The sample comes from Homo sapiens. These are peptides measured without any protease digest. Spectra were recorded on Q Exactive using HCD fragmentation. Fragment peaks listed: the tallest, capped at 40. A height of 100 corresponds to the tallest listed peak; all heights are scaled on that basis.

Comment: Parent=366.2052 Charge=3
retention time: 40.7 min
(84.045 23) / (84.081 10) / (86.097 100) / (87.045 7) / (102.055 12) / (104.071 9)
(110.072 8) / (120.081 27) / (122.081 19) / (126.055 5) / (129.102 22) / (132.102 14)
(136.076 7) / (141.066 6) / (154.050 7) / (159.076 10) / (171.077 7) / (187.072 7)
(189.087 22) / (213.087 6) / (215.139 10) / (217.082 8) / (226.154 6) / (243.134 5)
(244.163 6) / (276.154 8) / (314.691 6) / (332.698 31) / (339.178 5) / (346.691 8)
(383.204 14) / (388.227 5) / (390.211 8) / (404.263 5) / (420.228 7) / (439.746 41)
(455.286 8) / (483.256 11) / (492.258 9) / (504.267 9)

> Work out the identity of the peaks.
132.102 (y(1)), 244.163 (y(4)^2), 492.258 (y(8)^2), 243.134 (b(2)), 483.256 (b(8)^2), 215.139 (a(2)), 84.045 (imm E-18), 84.081 (imm K-17), 86.097 (imm L/I), 102.055 (imm E), 110.072 (imm H)

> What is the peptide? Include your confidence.
LETEHKVQL - 95%

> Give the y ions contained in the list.
y1, y4 and y8.

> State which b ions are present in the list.
b2 and b8.